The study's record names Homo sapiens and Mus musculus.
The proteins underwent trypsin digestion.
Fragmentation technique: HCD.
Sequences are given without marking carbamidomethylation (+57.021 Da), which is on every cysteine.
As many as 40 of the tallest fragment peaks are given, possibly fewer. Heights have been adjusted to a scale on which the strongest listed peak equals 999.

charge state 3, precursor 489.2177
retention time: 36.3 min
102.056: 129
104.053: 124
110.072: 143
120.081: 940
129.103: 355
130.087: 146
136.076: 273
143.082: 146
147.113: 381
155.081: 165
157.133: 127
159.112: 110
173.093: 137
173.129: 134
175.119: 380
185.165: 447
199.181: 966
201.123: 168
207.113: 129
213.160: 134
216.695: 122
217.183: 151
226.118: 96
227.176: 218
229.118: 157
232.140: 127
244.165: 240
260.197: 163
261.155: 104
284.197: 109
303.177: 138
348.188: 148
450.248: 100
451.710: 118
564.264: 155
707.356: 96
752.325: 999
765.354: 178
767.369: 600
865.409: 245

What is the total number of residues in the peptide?
The peptide has 13 residues.

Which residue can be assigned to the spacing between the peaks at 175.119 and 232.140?
The gap is 57.021, which matches glycine (G), residue mass 57.021.

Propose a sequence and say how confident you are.
#1 EAFTDHGEEFAGR 99%

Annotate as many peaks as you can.
| m/z | ion |
|---|---|
| 175.119 | y1 |
| 232.140 | y2 |
| 303.177 | y3 |
| 450.248 | y4 |
| 765.354 | y7 |
| 451.710 | y8^2+ |
| 102.056 | a1 |
| 173.093 | a2 |
| 110.072 | immonium H |
| 120.081 | immonium F |

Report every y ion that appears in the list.
y1, y2, y3, y4, y7 and y8.

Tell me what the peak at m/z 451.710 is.
The peak at m/z 451.710 is the ion y8^2+, which here means the last 8 residues (HGEEFAGR), charge 2+.

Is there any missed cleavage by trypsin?
No, none.